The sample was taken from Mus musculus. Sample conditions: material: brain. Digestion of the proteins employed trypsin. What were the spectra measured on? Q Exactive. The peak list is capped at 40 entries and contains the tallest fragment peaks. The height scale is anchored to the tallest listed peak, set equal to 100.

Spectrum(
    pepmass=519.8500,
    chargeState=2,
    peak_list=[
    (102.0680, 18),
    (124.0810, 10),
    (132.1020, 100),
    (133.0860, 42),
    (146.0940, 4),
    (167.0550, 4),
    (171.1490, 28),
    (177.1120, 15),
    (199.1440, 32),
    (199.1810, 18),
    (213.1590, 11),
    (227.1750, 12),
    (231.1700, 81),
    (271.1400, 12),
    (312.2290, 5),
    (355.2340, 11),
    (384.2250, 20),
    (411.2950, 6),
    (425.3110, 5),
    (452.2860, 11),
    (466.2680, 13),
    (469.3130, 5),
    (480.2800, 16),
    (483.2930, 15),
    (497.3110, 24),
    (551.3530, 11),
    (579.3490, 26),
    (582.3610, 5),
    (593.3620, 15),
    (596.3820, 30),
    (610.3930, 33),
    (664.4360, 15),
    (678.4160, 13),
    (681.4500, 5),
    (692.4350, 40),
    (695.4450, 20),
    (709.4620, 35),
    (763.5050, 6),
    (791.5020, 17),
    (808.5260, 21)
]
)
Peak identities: y1 +L at 132.1020, y2 +V at 231.1700, b2 +LL at 227.1750, b5 +GNV at 497.3110, b6 +L at 610.3930, b7 +V at 709.4620, b8 +V at 808.5260, y2-H2O at 213.1590, y3-H2O at 312.2290, y4-H2O at 411.2950, b5-NH3 at 480.2800, b6-NH3 at 593.3620, b7-NH3 at 692.4350, b8-NH3 at 791.5020, a2 at 199.1810, a5 at 469.3130, int VV-CO at 171.1490, int VV at 199.1440, int GNV at 271.1400, int LGNV at 384.2250
First choice: LLGNVLVVVL (confidence 0.99)
Modifications: none | Elemental formula: C50H91N11O12 | Calculated monoisotopic mass: 1037.6849 Da | Matched intensity: 66% | Bond coverage: 6 of 9 | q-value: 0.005 | Order not fixed by the main ion series: G3-V5